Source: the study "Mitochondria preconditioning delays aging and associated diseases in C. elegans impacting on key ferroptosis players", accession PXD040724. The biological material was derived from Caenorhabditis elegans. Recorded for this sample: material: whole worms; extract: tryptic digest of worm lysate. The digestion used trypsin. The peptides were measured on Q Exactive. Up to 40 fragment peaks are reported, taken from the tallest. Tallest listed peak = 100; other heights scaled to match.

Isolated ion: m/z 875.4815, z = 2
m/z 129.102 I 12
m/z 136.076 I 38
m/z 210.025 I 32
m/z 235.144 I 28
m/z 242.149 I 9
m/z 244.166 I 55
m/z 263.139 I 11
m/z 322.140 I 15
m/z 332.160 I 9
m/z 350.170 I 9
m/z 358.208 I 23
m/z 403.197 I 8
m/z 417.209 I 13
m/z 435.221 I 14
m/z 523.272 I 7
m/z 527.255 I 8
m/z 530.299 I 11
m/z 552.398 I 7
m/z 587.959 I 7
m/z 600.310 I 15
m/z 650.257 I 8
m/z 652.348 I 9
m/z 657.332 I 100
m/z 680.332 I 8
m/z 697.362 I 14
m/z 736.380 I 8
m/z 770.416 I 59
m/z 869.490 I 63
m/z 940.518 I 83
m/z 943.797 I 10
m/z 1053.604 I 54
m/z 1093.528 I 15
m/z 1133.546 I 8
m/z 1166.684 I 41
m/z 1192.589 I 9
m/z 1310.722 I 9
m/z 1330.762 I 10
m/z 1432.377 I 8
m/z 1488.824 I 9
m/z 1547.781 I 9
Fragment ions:
mz,ion
244.17,y2 +PK
358.21,y3 +N
600.31,y6 +GNA
657.33,y7 +G
770.42,y8 +L
869.49,y9 +V
940.52,y10 +A
1053.60,y11 +L
1166.68,y12 +L
263.14,b2 +YV
350.17,b3 +S
697.36,b6 +AYL
129.10,y1-H2O
332.16,b3-H2O
403.20,b4-H2O
235.14,a2
322.14,int. SAY
435.22,int. SAYL
136.08,Imm-Y
Suggested sequence: YVSAYLLAVLGGNANPK (confident)
Formula: C81H128N20O23; Precursor mass error: +1.3 ppm; Cleavages seen: 11 of 16; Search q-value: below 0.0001; Source protein: Large ribosomal subunit protein P2 (rplp-2.2, Q9U1X9); Species: Caenorhabditis elegans; Stretches of unproven order: Y1-V2, A4-Y5, G12-A14, P16-K17